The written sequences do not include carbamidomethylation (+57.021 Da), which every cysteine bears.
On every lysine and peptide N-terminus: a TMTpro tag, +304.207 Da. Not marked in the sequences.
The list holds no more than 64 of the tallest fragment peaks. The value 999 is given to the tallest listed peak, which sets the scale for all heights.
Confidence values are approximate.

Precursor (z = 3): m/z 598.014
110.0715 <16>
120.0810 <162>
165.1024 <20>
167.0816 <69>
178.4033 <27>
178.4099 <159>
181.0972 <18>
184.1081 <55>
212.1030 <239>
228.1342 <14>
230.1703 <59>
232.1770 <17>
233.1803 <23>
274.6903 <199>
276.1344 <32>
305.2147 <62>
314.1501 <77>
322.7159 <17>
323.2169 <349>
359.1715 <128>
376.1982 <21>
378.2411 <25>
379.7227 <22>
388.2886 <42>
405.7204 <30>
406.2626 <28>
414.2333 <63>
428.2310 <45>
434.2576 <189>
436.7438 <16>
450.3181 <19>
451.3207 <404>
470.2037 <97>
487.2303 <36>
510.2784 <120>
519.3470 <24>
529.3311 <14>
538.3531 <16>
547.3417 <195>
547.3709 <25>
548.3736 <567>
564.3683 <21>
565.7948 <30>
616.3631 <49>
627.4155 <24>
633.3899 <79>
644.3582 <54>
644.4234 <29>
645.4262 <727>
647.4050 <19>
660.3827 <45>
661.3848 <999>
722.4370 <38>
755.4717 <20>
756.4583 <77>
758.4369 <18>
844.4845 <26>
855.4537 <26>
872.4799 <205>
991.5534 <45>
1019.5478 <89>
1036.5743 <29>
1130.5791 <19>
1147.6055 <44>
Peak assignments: 451.3207: y1 +K; 548.3736: y2 +P; 274.6903: y2(2+); 645.4262: y3 +P; 323.2169: y3(2+); 434.2576: b1 +E; 547.3417: b2 +L; 661.3848: b3 +N; 758.4369: b4 +P; 872.4799: b5 +N; 1019.5478: b6 +F; 1147.6055: b7 +Q; 627.4155: y3-18; 755.4717: y4-18; 756.4583: y4-17; 529.3311: b2-18; 644.3582: b3-17; 855.4537: b5-17; 1130.5791: b7-17; 406.2626: a1; 519.3470: a2; 633.3899: a3; 844.4845: a5; 991.5534: a6; 184.1081: NP-28 internal; 212.1030: NP internal; 228.1342: LN internal; 276.1344: FQ internal; 359.1715: PNF internal; 487.2303: PNFQ internal; 120.0810: F immonium; 305.2147: tag ion
Match: ELNPNFQPPK (99%)
Modifications: only the fixed ones
Molecular formula: C70[13C]14H132N16[15N]4O22
Calculated monoisotopic mass: 1791.0176 Da
Cleavages seen: 9 of 9
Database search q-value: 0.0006
Protein match: Asparagine--tRNA ligase, cytoplasmic (NARS1, O43776)
Residues: 376-385
Neutral mass: 1791.020 Da
Cleavage: one end was not made by the enzyme

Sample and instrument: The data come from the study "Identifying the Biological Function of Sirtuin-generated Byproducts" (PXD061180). Species of origin: Homo sapiens. The peptides result from digestion with trypsin. Instrument: Orbitrap Fusion Lumos, HCD.